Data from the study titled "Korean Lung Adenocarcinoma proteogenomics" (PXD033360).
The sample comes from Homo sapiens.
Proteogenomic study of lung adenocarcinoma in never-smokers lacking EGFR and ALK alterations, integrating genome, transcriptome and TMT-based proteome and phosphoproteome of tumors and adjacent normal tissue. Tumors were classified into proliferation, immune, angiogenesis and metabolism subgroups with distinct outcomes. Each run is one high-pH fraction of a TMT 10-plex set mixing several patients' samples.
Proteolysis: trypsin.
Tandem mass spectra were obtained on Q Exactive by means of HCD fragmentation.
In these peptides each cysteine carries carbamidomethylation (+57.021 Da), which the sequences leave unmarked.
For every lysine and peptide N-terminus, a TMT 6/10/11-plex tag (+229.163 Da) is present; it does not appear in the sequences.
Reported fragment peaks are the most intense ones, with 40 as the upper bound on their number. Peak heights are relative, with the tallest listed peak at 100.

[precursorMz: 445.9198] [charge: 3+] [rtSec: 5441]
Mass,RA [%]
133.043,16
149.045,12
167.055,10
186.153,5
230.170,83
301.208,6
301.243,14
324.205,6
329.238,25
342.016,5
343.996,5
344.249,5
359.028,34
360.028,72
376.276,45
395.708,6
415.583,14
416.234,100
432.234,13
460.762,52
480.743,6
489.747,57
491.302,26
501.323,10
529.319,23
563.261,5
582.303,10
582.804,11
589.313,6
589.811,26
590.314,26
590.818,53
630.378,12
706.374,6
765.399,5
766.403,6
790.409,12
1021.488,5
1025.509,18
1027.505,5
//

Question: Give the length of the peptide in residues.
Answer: Residue count: 7.

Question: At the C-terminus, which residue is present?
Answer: Lysine (K).

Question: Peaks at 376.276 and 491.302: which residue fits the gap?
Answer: Difference 115.026, in line with aspartate (D) (residue mass 115.027).

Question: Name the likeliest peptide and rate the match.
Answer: ADLCRDK (prob. 99%)

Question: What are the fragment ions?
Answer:
b2: 416.23
intact tag: 230.17
y5(2+): 460.76
y1: 376.28
y2: 491.30
b3: 529.32
Imm-C(cam): 133.04
y3-17: 630.38
y4-17: 790.41
a3: 501.32
b1: 301.21
b6(2+): 480.74
y4-17(2+): 395.71
y3(2+): 324.21

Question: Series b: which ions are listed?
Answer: b1, b2, b3 and b6.

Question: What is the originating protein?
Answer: Microfibrillar-associated protein 2 (MFAP2, P55001), residues 150 to 156.